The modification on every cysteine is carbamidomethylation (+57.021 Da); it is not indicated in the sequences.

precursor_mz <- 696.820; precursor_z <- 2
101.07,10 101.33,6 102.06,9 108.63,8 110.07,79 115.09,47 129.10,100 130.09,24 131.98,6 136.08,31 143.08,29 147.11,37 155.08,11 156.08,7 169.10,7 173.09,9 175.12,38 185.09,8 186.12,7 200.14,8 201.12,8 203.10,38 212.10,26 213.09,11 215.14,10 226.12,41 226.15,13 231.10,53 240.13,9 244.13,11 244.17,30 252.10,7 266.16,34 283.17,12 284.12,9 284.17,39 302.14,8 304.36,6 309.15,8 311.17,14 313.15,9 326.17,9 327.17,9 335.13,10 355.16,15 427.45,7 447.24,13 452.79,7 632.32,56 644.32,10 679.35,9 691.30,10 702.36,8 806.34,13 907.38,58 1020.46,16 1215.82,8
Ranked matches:
1. AATELTDDEYHK [confident, 99%]
Modified residues: none | Chemical formula: C59H89N15O24 | Calculated monoisotopic mass: 1391.6205 Da | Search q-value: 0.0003 | Protein's organism: Neurospora crassa | Measured neutral mass: 1391.625 Da | Residues the ladder does not order: D8-E9
Interpreted peaks:
102.06	imm(E)
110.07	imm(H)
115.09	a2
129.10	y1-18
130.09	y1-17
136.08	imm(Y)
143.08	b2
147.11	y1
155.08	int(AT-18)
173.09	int(AT)
203.10	int(TE-28)
213.09	int(TE-18)
215.14	int(LT)
226.12	b3-18
231.10	int(TE)
244.13	b3
266.16	y2-18
284.12	int(ATE-18)
284.17	y2
302.14	int(ATE)
355.16	b4-18
447.24	y3
691.30	y5
806.34	y6
907.38	y7
1020.46	y8

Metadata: Sample from Neurospora crassa. Experimental condition: strain: FGSC 2489; genotype: wild type; medium: Vogel's salts, pre-grown on 2% sucrose; treatment: D-galacturonic acid + L-rhamnose; dose: 1 mM each; time: 2 minute. Protease for the digest: trypsin. Instrument: Q Exactive.